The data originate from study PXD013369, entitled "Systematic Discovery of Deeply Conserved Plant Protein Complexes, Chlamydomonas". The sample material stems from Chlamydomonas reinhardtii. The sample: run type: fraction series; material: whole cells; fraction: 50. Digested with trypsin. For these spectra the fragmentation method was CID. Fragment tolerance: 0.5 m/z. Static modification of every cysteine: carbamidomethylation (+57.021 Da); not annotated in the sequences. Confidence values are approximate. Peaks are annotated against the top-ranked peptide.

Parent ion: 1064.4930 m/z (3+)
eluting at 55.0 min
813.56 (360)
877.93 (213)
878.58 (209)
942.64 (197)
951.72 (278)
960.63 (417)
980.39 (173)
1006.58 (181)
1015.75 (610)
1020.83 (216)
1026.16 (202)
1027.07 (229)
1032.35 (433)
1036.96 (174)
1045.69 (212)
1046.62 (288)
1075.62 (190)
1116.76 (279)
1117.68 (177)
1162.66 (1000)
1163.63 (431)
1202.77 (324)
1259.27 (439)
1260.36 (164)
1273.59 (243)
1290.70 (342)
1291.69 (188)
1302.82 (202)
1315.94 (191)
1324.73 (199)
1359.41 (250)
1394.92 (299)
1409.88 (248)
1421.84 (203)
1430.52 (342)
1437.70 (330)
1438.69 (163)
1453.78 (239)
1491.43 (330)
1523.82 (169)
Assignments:
| m/z | ion |
|---|---|
| 960.63 | y8 |
| 1075.62 | y9 +D |
| 1162.66 | y10 +S |
| 1290.70 | y11 +Q |
| 1437.70 | y12 +F |
| 1202.77 | y21²⁺ |
| 1259.27 | y22²⁺ +L |
| 1315.94 | y23²⁺ +I |
| 1409.88 | y25²⁺ +GM |
| 1491.43 | y26²⁺ +Y |
| 1027.07 | y27³⁺ +P |
| 1324.73 | b12 |
| 1453.78 | b13 +E |
| 813.56 | b15²⁺ +GD |
| 951.72 | b17²⁺ +EF |
| 1015.75 | b18²⁺ +Q |
| 1116.76 | b20²⁺ +SD |
| 1302.82 | b23²⁺ +EEN |
| 1359.41 | b24²⁺ +L |
| 1394.92 | b25²⁺ +A |
| 1430.52 | b26²⁺ +A |
| 1006.58 | b18-H2O²⁺ |
| 1163.63 | y10 13C |
| 1291.69 | y11 13C |
| 1438.69 | y12 13C |
First choice: LPYGMILGNHDLEGDEFQSDEENLAAWK (confidence 99%)
Modified residues: none | Formula: C141H207N35O48S | Monoisotopic mass: 3190.4553 Da | Precursor mass error: +0.6 ppm | Intensity explained: 71% | Cleavages seen: 18 of 27 | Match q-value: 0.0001 | Protein's organism: Chlamydomonas reinhardtii | Measured neutral mass: 3190.457 Da | Order not shown by the fragments: G4-M5, G8-L12, G14-D15, E21-N23, W27-K28